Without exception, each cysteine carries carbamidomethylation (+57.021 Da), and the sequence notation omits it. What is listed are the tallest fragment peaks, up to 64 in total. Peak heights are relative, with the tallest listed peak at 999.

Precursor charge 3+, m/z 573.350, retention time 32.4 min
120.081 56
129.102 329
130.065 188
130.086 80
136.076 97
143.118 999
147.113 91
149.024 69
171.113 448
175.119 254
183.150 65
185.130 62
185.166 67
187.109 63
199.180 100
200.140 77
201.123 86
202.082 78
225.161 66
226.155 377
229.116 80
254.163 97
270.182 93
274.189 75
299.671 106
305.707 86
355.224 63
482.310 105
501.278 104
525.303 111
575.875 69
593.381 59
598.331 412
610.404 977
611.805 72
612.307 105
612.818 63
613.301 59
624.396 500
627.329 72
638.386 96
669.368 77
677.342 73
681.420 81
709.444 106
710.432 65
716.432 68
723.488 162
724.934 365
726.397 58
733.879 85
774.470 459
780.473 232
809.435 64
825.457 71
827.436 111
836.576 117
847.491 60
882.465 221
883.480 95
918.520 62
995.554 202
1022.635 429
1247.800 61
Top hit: GLVSNPKGEIIPRPIK
Certainty: near certain
Modifications: none; Elemental formula: C78H136N22O21; Calculated monoisotopic mass: 1717.0250 Da; Explained intensity: 64%; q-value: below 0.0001; Protein's organism: Frankia alni; Neutral mass: 1717.028 Da; Stretches of unproven order: G1-L2, G8-E9, P12-I15
What each peak is: a2 143.118, y5 610.404, y11^2+ 624.396, y14^2+ 774.470, b2 171.113, y9 1022.635, int PK 226.155, y13^2+ 724.934, y1-18 129.102, b9 882.465, b10 995.554, y6 723.488, y7 836.576, int PKGEI 525.303, int PR 254.163, int PKGEII 638.386, b3 270.182, y1 147.113, y5^2+ 305.707, y12^2+ 681.420, y1-17 130.086, int SN 202.082, y10^2+ 575.875, int VS 187.109, y11 1247.800, y5-17 593.381

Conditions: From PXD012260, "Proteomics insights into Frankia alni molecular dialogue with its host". This one is from Frankia alni ACN14a. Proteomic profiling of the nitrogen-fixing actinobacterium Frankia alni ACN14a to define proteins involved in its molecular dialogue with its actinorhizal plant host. Experimental condition: strain: ACN14a. Peptides were produced with trypsin as the protease. The data come from Q Exactive.